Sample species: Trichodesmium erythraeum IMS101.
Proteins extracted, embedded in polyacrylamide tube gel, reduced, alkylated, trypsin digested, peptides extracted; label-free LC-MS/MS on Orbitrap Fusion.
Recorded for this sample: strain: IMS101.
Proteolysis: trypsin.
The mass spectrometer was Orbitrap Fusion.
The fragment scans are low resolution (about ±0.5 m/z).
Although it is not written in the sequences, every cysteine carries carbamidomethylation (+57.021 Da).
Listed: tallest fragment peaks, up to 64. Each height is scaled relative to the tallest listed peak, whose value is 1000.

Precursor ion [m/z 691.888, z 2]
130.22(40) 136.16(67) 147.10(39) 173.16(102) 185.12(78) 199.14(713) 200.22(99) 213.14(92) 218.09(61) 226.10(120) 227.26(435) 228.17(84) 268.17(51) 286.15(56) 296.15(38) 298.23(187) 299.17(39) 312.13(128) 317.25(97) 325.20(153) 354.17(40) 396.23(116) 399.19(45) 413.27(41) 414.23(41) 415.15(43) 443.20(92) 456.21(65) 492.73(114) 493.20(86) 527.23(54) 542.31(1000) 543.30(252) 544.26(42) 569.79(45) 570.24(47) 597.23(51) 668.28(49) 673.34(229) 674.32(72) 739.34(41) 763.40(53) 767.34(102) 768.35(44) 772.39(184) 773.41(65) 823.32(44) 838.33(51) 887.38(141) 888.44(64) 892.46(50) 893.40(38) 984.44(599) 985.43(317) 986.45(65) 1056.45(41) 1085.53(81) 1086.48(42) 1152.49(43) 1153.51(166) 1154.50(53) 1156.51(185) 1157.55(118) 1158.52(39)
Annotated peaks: 147.10 (y1) | 218.09 (y2) | 317.25 (y3) | 542.31 (y5) | 673.34 (y6) | 772.39 (y7) | 887.38 (y8) | 984.44 (y9) | 492.73 (y9++) | 1085.53 (y10) | 1156.51 (y11) | 227.26 (b2) | 298.23 (b3) | 399.19 (b4) | 823.32 (b8-H2O) | 199.14 (a2) | 674.32 (y6 isotope) | 773.41 (y7 isotope) | 888.44 (y8 isotope) | 985.43 (y9 isotope) | 1086.48 (y10 isotope) | 1157.55 (y11 isotope)
Proposed sequence: LIATPDVMPQVAK, 0.99
Monoisotopic mass: 1381.7639 Da; Explained intensity: 62%; Cleavages seen: 10 of 12; Protein match: Large ribosomal subunit protein uL1 (rplA, Q119S7); Location: 114-126; Neutral mass: 1381.761 Da